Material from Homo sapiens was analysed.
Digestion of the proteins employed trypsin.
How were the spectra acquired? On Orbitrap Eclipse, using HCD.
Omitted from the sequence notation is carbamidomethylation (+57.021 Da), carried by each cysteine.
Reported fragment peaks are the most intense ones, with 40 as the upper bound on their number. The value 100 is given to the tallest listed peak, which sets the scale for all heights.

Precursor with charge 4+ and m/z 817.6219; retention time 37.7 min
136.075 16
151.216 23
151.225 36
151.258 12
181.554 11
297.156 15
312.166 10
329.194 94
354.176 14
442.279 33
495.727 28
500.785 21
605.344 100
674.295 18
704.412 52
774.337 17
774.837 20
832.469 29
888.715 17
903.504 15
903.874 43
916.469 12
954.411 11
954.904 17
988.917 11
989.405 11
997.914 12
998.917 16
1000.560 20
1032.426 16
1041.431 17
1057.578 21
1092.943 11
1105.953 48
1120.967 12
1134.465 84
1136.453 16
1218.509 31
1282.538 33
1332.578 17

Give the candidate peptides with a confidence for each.
RRTCETGEPMEAESGDTSSEGPAQVYLPGR (prob. 99%)

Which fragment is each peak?
605.344 [y5], 329.194 [y3], 1134.465 [b21++], 704.412 [y6], 1105.953 [b20++], 903.874 [b16++], 1282.538 [b24++], 442.279 [y4], 1218.509 [b23++], 832.469 [y7], 495.727 [b8++], 1057.578 [y10], 500.785 [y9++], 774.837 [b13++ isotope], 1000.560 [y9], 674.295 [b11++], 1041.431 [b19++], 774.337 [b13++], 136.075 [immonium Y], 1032.426 [b19-H2O++], 903.504 [y8], 297.156 [PAQ internal], 354.176 [GPAQ internal], 997.914 [b18++], 988.917 [b18-H2O++], 989.405 [b18-NH3++], 312.166 [y3-NH3]

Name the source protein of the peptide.
Glutamate-rich WD repeat-containing protein 1 (GRWD1, Q9BQ67), residues 8 to 37.

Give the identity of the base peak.
The annotation at m/z 605.344 is y5, which stands for the last 5 residues (YLPGR), charge 1+.

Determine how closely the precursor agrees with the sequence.
theoretical_mz=817.6215; error=+0.5 ppm.